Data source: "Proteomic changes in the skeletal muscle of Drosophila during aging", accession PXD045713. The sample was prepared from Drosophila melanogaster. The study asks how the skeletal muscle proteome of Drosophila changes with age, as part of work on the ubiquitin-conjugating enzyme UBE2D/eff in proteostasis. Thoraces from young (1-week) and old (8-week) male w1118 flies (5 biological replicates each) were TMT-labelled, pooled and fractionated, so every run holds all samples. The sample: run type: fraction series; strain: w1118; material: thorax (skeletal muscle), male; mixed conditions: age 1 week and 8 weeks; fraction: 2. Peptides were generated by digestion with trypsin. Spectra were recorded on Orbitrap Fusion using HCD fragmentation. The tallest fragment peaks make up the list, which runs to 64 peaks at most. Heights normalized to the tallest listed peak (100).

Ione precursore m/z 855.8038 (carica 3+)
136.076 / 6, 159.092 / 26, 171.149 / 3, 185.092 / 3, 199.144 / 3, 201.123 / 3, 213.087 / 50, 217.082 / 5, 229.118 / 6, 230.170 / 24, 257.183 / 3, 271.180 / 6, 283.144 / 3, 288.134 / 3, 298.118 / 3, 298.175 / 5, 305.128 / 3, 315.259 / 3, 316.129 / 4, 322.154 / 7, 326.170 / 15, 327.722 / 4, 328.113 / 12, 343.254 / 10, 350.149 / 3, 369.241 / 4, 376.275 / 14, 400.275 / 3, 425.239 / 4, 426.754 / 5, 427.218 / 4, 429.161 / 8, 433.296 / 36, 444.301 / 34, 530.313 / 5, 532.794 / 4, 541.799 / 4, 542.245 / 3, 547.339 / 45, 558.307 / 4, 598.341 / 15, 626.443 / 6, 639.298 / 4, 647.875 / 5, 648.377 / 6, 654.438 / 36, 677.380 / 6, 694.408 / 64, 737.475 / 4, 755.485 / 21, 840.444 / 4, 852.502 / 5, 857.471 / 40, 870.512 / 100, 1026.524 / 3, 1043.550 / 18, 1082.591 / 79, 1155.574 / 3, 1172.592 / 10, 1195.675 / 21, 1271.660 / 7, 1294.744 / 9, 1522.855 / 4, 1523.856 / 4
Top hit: [TMT6plex]-LTPITDPDLVVEWYFNGK[TMT6plex]
Reliability: 0.99
Modified residues: a TMT 6/10/11-plex tag on the N-terminus and a TMT 6/10/11-plex tag on K18 | Theoretical neutral mass: 2564.3932 Da | Explained intensity: 91% | Backbone bonds with an ion: 15 of 17 | Source protein: Titin (sls, Q9I7U4) | Location: 3287-3304 | Observed mass: 2564.390 Da
Annotation: {"b(6)": 870.512, "b(8)": 1082.591, "y(4)": 694.408, "int(DP)": 213.087, "y(3)": 547.339, "y(5)": 857.471, "b(4)": 654.438, "y(2)": 433.296, "b(2)": 444.301, "immonium W": 159.092, "intact tag": 230.170, "b(9)": 1195.675, "b(5)": 755.485, "y(6)": 1043.550, "int(PDL)": 326.170, "y(1)": 376.275, "int(DPD)": 328.113, "y(7)": 1172.592, "b(1)": 343.254, "b(10)": 1294.744, "int(TDPD)": 429.161, "y(8)": 1271.660, "int(WY-CO)": 322.154, "int(DL)": 229.118, "immonium Y": 136.076, "a(4)": 626.443, "y(4)-NH3": 677.380, "y(3)-NH3": 530.313, "int(TD)": 217.082, "b(6)-H2O": 852.502, "b(12) 13C": 1523.856, "y(5)-NH3": 840.444, "b(5)-H2O": 737.475, "int(EW)": 316.129, "int(PDLV)": 425.239, "int(PITD)": 427.218, "b(12)": 1522.855, "int(PITDPD)": 639.298, "int(VV-CO)": 171.149, "int(EW-CO)": 288.134, "y(7)-NH3": 1155.574, "int(VV)": 199.144, "int(EW-H2O)": 298.118, "a(1)": 315.259, "int(DL-CO)": 201.123, "y(6)-NH3": 1026.524, "int(WY)": 350.149, "int(DP-CO)": 185.092}